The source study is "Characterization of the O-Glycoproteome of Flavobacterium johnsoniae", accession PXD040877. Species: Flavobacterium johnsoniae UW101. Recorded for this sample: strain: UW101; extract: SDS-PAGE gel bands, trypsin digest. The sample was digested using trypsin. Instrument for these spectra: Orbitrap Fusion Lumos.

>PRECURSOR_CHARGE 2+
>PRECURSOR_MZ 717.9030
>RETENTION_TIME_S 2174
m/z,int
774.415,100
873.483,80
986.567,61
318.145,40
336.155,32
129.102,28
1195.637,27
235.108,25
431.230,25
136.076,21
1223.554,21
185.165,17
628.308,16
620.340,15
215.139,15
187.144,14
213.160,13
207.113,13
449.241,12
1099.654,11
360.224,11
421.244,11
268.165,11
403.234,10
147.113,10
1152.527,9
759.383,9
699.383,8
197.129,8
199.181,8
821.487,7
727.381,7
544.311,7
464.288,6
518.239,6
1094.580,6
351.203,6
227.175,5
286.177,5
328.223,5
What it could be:
#1 YATIIVGPPYGGVK (0.99)
Mods: none
Formula: C69H107N15O18
Error: -0.3 ppm
Share of listed intensity explained: 81%
Cleavages seen: 8 of 13
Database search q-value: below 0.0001
From protein: Hydrolase of the alpha/beta superfamily-like protein (Fjoh_3098, A5FFA7)
Organism: Flavobacterium johnsoniae
Order taken from the database: Y1-A2, G7-P8, P9-Y10, G11-V13
Peak assignments: 129.102 is y1-H2O | 136.076 is Imm-Y | 147.113 is y1 | 185.165 is internal IV-CO | 187.144 is internal TI-CO | 197.129 is internal TI-H2O | 199.181 is internal II-CO | 207.113 is a2 | 213.160 is internal IV | 215.139 is internal TI | 227.175 is internal II | 235.108 is b2 | 286.177 is y3-NH3 | 318.145 is b3-H2O | 328.223 is internal TII | 336.155 is b3 | 351.203 is internal VGPP | 360.224 is y4 | 421.244 is a4 | 431.230 is b4-H2O | 449.241 is b4 | 544.311 is b5-H2O | 620.340 is y6 | 774.415 is y8 | 873.483 is y9 | 986.567 is y10 | 1099.654 is y11